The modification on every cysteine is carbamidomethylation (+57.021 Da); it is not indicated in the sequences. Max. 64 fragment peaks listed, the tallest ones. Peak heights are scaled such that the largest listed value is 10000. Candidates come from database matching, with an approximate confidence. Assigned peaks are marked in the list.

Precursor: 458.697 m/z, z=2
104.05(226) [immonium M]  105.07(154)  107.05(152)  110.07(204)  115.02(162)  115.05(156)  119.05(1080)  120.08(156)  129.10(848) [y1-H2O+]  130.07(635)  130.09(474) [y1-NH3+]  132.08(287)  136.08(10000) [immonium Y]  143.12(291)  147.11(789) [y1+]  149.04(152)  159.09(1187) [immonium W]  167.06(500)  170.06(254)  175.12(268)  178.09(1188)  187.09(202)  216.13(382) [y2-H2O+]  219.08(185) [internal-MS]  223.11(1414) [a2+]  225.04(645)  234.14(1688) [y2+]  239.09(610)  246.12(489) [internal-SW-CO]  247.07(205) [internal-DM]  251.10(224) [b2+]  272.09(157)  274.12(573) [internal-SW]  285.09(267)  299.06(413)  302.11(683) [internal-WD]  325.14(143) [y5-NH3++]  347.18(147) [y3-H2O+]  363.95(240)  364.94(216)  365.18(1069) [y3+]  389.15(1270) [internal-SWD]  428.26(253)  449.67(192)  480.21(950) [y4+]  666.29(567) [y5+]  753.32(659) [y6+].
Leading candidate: YSWDMSK (very strong)
Mods: none; Elemental formula: C41H57N9O13S; Monoisotopic mass: 915.3797 Da; Protein's organism: Mus musculus; Neutral mass: 915.379 Da; Peptide ends: one end was not made by the enzyme

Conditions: The sample analysed here came from Mus musculus. Citrated plasma diluted, heparin affinity chromatography, 2 M NaCl eluate adsorbed on StrataClean beads, on-bead trypsin digestion, yeast enolase spike; nanoLC C18 2 h gradient, Q Exactive top10 data-dependent acquisition, Top3 label-free quantification. The sample: strain: CD1; material: plasma; extract: heparin-bound fraction; health: normal pancreas. enzyme=trypsin. Instrument used: Q Exactive.